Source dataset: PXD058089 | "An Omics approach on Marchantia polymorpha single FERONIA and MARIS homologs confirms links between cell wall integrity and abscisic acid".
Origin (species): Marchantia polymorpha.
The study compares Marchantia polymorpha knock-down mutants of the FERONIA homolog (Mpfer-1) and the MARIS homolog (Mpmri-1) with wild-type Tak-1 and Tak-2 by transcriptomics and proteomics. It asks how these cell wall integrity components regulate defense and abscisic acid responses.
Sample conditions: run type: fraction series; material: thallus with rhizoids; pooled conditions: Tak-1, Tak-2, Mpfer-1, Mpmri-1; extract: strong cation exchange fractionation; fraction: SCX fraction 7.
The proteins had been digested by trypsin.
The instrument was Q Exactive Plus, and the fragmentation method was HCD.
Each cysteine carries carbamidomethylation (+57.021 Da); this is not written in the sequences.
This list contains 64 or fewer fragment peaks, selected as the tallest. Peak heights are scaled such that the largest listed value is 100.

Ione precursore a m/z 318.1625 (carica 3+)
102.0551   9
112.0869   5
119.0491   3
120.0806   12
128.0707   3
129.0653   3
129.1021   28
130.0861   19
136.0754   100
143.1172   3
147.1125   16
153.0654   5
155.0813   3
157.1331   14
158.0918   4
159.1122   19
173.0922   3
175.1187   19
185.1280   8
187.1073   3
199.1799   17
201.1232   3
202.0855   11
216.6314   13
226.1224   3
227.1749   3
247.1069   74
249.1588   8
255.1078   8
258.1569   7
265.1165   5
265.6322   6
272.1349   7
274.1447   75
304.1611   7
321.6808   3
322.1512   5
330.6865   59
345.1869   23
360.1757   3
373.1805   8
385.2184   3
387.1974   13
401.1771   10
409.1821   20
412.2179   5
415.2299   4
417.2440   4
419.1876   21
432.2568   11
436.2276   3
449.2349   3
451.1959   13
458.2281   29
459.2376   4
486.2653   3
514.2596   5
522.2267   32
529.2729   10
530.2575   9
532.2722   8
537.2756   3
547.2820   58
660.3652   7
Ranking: {"EYIDREK": 0.99}
Elemental formula: C41H65N11O15
Precursor mass error: -0.5 ppm
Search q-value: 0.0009
Order not fixed by the main ion series: R5-E6
Peak assignments:
- 147.1125: y_1 +K
- 432.2568: y_3 +RE
- 216.6314: y_3^2
- 547.2820: y_4 +D
- 274.1447: y_4^2
- 660.3652: y_5 +I
- 330.6865: y_5^2
- 412.2179: y_6^2 +Y
- 129.1021: y_1-H2O
- 130.0861: y_1-NH3
- 415.2299: y_3-NH3
- 529.2729: y_4-H2O
- 530.2575: y_4-NH3
- 265.6322: y_4-NH3^2
- 321.6808: y_5-H2O^2
- 102.0551: a_1
- 265.1165: a_2
- 272.1349: internal-DR
- 385.2184: internal-IDR
- 401.1771: internal-DRE
- 514.2596: internal-IDRE
- 112.0869: immonium R-NH3
- 136.0754: immonium Y